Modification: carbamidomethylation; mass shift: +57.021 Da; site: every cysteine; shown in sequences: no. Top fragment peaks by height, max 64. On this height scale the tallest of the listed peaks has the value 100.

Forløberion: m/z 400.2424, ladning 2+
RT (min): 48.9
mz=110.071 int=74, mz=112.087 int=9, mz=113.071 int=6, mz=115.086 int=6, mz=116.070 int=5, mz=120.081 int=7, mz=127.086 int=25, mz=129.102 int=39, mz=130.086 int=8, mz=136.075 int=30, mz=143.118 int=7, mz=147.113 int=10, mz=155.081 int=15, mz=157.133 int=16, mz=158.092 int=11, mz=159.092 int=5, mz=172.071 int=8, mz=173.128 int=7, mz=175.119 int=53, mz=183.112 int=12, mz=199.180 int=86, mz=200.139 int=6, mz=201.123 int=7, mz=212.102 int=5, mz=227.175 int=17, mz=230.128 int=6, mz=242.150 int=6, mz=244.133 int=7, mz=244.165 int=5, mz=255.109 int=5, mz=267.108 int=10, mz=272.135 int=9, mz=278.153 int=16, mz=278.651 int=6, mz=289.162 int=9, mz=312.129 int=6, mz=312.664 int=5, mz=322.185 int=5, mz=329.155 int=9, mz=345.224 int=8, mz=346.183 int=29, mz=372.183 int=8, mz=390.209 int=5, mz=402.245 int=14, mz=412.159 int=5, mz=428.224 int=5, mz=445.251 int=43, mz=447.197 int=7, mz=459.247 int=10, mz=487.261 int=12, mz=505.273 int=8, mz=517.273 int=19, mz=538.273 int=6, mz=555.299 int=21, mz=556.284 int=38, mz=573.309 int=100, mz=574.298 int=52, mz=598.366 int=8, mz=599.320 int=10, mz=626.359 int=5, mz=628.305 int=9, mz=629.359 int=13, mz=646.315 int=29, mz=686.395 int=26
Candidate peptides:
1) IIQVGNR [near certain]
PTMs: none
Calculated monoisotopic mass: 798.4712 Da
Precursor mass error: -1.2 ppm
Explained intensity: 43%
Bonds covered: 6 of 6
Protein match: General transcription factor II-I (Gtf2i, Q9ESZ8)
Neutral mass: 798.470 Da
Residues the ladder does not order: none
Ions assigned: 112.09: imm(R-NH3), 158.09: y1-NH3, 172.07: int. GN, 175.12: y1, 199.18: a2, 227.18: b2, 242.15: int. IQ, 272.14: y2-NH3, 289.16: y2, 329.16: y3-NH3, 346.18: y3, 428.22: y4-NH3, 445.25: y4, 556.28: y5-NH3, 573.31: y5, 686.40: y6

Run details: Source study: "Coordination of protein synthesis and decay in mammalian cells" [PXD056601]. The sample comes from Mus musculus. Proteins were digested with trypsin. MS instrument: Orbitrap Exploris 480 | fragmentation: HCD.